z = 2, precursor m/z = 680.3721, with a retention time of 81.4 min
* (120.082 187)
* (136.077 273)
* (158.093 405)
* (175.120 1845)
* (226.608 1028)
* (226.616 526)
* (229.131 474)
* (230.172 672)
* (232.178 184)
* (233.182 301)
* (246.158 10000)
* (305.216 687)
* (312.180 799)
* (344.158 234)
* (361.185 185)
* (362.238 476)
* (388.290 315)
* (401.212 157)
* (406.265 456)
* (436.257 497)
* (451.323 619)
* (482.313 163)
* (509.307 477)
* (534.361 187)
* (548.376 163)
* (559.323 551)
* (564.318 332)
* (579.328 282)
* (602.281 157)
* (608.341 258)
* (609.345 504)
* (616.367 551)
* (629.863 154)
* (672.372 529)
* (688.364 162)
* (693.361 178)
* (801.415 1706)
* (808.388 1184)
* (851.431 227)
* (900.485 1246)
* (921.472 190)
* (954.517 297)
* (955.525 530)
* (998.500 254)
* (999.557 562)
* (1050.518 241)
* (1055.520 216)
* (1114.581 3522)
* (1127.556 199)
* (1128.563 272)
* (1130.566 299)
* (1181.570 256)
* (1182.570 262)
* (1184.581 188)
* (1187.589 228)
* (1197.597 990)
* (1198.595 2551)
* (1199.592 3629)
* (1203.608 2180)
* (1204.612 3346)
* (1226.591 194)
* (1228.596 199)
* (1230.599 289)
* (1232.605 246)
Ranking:
* [+304.2071]-GFYEVVDAR - 0.99
Elemental formula: C56[13C]7H95N13[15N]2O18 | Monoisotopic mass: 1358.7155 Da | Error: +10.4 ppm | Share of listed intensity explained: 48% | From protein: E3 ubiquitin-protein ligase HECW2 (Hecw2, Q6I6G8) | Position in protein: 1434-1442 | Species: Mus musculus | Order not shown by the fragments: none
Matched peaks: y(1)+ (175.120); y(2)+ (246.158); y(3)+ (361.185); y(5)+ (559.323); y(6)+ (688.364); y(7)+ (851.431); y(8)+ (998.500); b(1)+ (362.238); b(2)+ (509.307); b(3)+ (672.372); b(4)+ (801.415); b(5)+ (900.485); b(6)+ (999.557); b(7)+ (1114.581); y(1)-NH3+ (158.093); y(2)-NH3+ (229.131); y(3)-NH3+ (344.158); F immonium (120.082); Y immonium (136.077); intact tag (305.216)

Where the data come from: Organism: Mus musculus. Experimental condition: run type: fraction series; material: neocortex; fraction: basic pH fraction 64. Protein digestion was performed with trypsin. Data were collected with HCD fragmentation on Orbitrap Exploris 480.